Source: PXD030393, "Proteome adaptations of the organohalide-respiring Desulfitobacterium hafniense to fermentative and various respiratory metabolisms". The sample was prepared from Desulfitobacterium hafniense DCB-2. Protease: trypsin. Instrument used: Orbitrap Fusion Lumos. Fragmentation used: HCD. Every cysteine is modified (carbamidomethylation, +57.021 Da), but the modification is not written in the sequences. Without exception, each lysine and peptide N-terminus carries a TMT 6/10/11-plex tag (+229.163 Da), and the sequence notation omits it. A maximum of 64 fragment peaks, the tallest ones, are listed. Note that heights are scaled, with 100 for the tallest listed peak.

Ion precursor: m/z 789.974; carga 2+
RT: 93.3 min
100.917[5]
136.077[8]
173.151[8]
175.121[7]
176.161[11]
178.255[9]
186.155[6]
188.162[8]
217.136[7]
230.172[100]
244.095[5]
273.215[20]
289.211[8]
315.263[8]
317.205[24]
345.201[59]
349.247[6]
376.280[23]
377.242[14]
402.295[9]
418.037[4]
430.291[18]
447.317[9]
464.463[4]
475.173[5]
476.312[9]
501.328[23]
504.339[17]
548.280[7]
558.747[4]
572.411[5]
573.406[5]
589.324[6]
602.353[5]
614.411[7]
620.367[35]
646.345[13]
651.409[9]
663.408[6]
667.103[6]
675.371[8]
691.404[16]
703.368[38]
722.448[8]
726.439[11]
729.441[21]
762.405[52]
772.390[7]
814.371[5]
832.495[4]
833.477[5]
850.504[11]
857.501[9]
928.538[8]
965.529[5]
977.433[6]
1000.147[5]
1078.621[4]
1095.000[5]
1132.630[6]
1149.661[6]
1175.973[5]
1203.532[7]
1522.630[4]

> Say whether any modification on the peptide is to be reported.
No, none.

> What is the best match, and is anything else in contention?
SLALDQAFGAK
ID confidence: confident

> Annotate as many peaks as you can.
230.172  cleaved tag
289.211  a1+
317.205  b1+
376.280  y1+
402.295  a2+
430.291  b2+
447.317  y2+
501.328  b3+
504.339  y3+
614.411  b4+
651.409  y4+
722.448  y5+
729.441  b5+
833.477  y6-NH3+
850.504  y6+
857.501  b6+
928.538  b7+
965.529  y7+
1078.621  y8+
1132.630  b9+
1149.661  y9+

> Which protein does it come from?
Hydrogen:quinone oxidoreductase (Dhaf_2742, B8FWF6), residues 72 to 82.